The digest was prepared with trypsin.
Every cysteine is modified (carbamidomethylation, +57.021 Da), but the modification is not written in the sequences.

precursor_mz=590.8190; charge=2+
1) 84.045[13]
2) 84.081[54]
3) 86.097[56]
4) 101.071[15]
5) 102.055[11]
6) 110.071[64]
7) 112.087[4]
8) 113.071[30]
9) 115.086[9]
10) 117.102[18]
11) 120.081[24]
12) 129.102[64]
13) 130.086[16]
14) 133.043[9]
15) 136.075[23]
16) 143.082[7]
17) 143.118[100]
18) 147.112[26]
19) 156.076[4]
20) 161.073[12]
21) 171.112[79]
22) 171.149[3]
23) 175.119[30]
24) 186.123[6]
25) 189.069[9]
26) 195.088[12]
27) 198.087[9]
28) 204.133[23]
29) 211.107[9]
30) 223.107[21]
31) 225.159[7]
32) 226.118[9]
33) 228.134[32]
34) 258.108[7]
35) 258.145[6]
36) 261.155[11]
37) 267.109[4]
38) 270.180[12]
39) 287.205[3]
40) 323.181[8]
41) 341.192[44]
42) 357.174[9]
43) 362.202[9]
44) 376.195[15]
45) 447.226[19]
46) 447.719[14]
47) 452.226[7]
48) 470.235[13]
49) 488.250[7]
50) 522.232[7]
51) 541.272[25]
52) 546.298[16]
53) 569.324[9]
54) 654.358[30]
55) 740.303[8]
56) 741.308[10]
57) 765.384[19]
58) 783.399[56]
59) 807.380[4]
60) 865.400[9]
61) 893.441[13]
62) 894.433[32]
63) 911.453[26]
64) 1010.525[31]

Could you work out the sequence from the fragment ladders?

Given a precursor m/z of 590.8190 and a charge of 2+, the neutral mass equals 1179.623 Da.

The y series goes from the C-terminus, and its starting value is water plus a proton (19.018):
y1 147.112: +128.094 = K
y2 204.133: +57.021 = G
y3 341.192: +137.059 = H
y4 470.235: +129.043 = E
y5 541.272: +71.037 = A
y6 654.358: +113.086 = L/I
y7 783.399: +129.041 = E
y8 911.453: +128.054 = Q
y9 1010.525: +99.072 = V
Delta mass, final y ion to intact peptide (MH+): 170.11 = a gap that could be A + V, or G + L/I

Starting from a proton (1.007), the b series reads from the N-terminus:
b2 171.112: +170.105 = a gap that could be A + V, or G + L/I
b3 270.180: +99.068 = V

That gives [170.105 Da]VQELAEHGK; these steps do not settle the rest. L stands for leucine or isoleucine, which have the same mass.

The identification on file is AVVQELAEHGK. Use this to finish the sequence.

- AV: calculated 170.106, observed 170.105
Peptide mass: 1179.625 Da (calculated).

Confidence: 99%
Assigned peaks:
ion	m/z
y1	147.11
y2	204.13
y3	341.19
y4	470.24
y5	541.27
y6	654.36
y7	783.40
y8	911.45
y9	1010.53
b2	171.11
b3	270.18
y1-18	129.10
y1-17	130.09
y2-18	186.12
y3-18	323.18
y4-18	452.23
y7-18	765.38
y8-18	893.44
y8-17	894.43
y8-18^2	447.23
y8-17^2	447.72
y10-18^2	546.30
a2	143.12
HG internal	195.09
VQ internal	228.13
QE internal	258.11
EH internal	267.11
VQE internal	357.17
immonium E-18	84.05
immonium K-17	84.08
immonium L/I	86.10
immonium Q	101.07
immonium E	102.06
immonium H	110.07